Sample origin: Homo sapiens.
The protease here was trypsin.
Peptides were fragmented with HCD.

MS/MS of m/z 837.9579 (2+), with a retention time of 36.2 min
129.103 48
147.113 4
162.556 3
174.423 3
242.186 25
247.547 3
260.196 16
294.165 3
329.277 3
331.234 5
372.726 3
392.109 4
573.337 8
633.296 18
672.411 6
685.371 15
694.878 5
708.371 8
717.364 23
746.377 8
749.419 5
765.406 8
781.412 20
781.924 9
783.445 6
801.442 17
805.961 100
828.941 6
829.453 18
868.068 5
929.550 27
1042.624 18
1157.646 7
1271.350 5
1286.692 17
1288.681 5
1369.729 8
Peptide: LKM(+15.99)EDIKEVNQALK
Match confidence: confident, 99%
Alternative assignments: none
Modified residues: oxidation on M3
Chemical formula: C72H127N19O24S
Error: -0.6 ppm
Backbone bonds with an ion: 12 of 13
From protein: RUN and FYVE domain-containing protein 1 (RUFY1, Q96T51)
Ion assignments: {"y1-H2O": 129.10, "y1": 147.11, "b2": 242.19, "y2": 260.20, "y3": 331.23, "y5": 573.34, "b5": 633.30, "y6": 672.41, "y12-CH4SO(2+)": 685.37, "b12(2+)": 708.37, "y12(2+)": 717.36, "b6": 746.38, "y13-CH4SO(2+)": 749.42, "y13(2+)": 781.41, "y7-H2O": 783.45, "y7": 801.44, "p-CH4SO(2+)": 805.96, "p-H2O(2+)": 828.94, "p-NH3(2+)": 829.45, "y8": 929.55, "y9": 1042.62, "y10": 1157.65, "y11": 1286.69, "y12-CH4SO": 1369.73}